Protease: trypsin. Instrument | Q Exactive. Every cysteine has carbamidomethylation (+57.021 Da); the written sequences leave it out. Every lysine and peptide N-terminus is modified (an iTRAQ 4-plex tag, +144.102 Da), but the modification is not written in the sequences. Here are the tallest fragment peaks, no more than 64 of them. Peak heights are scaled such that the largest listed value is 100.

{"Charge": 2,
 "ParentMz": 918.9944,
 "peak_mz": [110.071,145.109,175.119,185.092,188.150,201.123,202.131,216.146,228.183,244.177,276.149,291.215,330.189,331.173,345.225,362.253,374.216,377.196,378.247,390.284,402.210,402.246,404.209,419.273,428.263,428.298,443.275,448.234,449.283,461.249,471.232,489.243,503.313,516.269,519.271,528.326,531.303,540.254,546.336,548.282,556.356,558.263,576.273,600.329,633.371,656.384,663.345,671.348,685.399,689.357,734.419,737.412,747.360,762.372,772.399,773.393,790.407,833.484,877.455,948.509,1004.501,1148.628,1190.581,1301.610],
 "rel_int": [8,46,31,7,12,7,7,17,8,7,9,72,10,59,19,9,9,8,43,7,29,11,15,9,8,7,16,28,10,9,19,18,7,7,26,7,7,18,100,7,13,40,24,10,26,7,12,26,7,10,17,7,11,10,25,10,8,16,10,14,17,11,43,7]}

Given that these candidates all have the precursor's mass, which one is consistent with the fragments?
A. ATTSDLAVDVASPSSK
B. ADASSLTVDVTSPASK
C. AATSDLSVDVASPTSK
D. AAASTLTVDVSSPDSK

(B)
The matched b and y ions number 3 for A, 17 for B, 8 for C and 3 for D.

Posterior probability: 99%
Fragment annotation: 291.215 [y1], 378.247 [y2], 449.283 [y3], 546.336 [y4], 633.371 [y5], 734.419 [y6], 833.484 [y7], 948.509 [y8], 1148.628 [y10], 216.146 [b1], 331.173 [b2], 402.210 [b3], 489.243 [b4], 576.273 [b5], 689.357 [b6], 790.407 [b7], 1004.501 [b9], 528.326 [y4-H2O], 471.232 [b4-H2O], 558.263 [b5-H2O], 671.348 [b6-H2O], 772.399 [b7-H2O], 188.150 [a1], 374.216 [a3], 461.249 [a4], 548.282 [a5], 185.092 [internal-SP], 201.123 [internal-SL], 145.109 [tag ion]